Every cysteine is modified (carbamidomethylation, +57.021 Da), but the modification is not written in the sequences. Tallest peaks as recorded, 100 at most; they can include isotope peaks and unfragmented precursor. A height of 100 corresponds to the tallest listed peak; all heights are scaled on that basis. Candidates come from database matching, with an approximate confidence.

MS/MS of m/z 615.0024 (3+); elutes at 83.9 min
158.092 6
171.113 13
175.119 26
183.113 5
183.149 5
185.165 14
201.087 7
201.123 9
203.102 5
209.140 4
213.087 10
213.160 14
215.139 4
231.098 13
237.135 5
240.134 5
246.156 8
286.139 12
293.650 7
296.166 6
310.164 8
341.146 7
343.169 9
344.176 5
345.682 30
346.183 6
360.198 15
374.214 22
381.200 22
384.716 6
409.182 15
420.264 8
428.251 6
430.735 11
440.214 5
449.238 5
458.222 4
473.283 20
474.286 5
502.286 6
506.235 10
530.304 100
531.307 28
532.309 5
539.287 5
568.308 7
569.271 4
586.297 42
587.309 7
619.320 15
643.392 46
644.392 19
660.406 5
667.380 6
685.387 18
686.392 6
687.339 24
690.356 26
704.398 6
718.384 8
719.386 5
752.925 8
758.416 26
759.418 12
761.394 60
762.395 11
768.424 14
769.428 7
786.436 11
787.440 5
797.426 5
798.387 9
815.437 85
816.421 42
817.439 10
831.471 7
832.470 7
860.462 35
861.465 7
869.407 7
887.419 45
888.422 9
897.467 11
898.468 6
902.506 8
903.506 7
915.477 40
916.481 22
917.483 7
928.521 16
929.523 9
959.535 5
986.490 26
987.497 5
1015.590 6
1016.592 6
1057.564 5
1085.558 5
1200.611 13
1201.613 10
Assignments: {"158.092": "y1-NH3", "171.113": "internal VA", "175.119": "y1", "183.113": "internal TV-H2O", "201.087": "internal AE", "201.123": "internal TV", "203.102": "internal TE-CO", "213.087": "internal TE-H2O", "231.098": "internal TE", "246.156": "y2", "286.139": "internal IGD", "343.169": "y3-NH3", "360.198": "y3", "384.716": "b8-H2O++", "428.251": "b4", "449.238": "b9-H2O++", "473.283": "y4", "474.286": "y4 iso1", "530.304": "y5", "531.307": "y5 iso1", "532.309": "y5 iso2", "568.308": "b6-H2O", "643.392": "y6", "644.392": "y6 iso1", "667.380": "b7-H2O", "685.387": "b7", "686.392": "b7 iso1", "758.416": "y7", "759.418": "y7 iso1", "768.424": "b8-H2O", "769.428": "b8-H2O iso1", "786.436": "b8", "787.440": "b8 iso1", "797.426": "y8-H2O", "815.437": "y8", "897.467": "b9-H2O", "898.468": "b9-H2O iso1", "915.477": "b9", "916.481": "b9 iso1", "917.483": "b9 iso2", "928.521": "y9", "929.523": "y9 iso1", "1057.564": "y10", "1200.611": "b12", "1201.613": "b12 iso1"}
Candidate: KVAEGTVTEIGDLGLNAR
Assignment confidence: 0.99
Also possible: none
Modifications: none; Bonds covered: 12 of 17; Protein's organism: Ruegeria pomeroyi; Residues whose order the peaks leave open: K1-E4, G5-V7
Likely also present: HVGDPIAAVVAETPDQAR (3+), giving b2 237.135, y3 374.214, b4 409.182, b5 506.235, y5 586.297, b6 619.320, y6 687.339, b7 690.356, b8 761.394, b9 860.462, y8 887.419, b10 959.535, y9 986.490, y10 1085.558

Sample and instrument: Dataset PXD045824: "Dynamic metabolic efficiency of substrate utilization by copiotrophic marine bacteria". The study's record names Alteromonas macleodii and Ruegeria pomeroyi DSS-3. Recorded for this sample: strain: DSS-3; material: cells; medium: glucose + acetate. Cleavage enzyme: trypsin. For these measurements the instrument was Orbitrap Fusion.